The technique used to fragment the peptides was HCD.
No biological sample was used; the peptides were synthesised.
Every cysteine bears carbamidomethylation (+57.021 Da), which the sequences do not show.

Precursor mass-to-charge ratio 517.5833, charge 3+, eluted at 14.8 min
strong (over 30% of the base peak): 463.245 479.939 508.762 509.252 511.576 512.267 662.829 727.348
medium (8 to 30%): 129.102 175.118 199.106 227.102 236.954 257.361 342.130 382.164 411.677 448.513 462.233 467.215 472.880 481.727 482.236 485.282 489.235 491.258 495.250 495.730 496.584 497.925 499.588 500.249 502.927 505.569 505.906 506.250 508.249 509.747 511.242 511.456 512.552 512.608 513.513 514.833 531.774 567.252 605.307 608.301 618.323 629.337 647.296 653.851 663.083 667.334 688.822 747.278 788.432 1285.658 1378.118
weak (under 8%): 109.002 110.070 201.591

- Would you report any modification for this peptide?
  None.

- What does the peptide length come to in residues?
  A total of 13 residues.

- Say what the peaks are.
  - 175.118: y(1)
- 618.323: y(5)
- 788.432: y(7)
- 463.245: y(8) 2+
- 531.774: y(9) 2+
- 605.307: y(10) 2+
- 662.829: y(11) 2+
- 727.348: y(12) 2+
- 227.102: b(2)
- 342.130: b(3)
- 382.164: b(6) 2+
- 467.215: b(8) 2+
- 567.252: b(10) 2+
- 688.822: b(12) 2+
- 199.106: a(2)
- 511.576: prec-H2O 3+
- 110.070: immonium H

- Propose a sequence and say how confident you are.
  PEDFHHGIAEKDR (almost certain)

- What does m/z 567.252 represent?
  The annotation at m/z 567.252 is b(10) 2+, which stands for the first 10 residues (PEDFHHGIAE), charge 2+.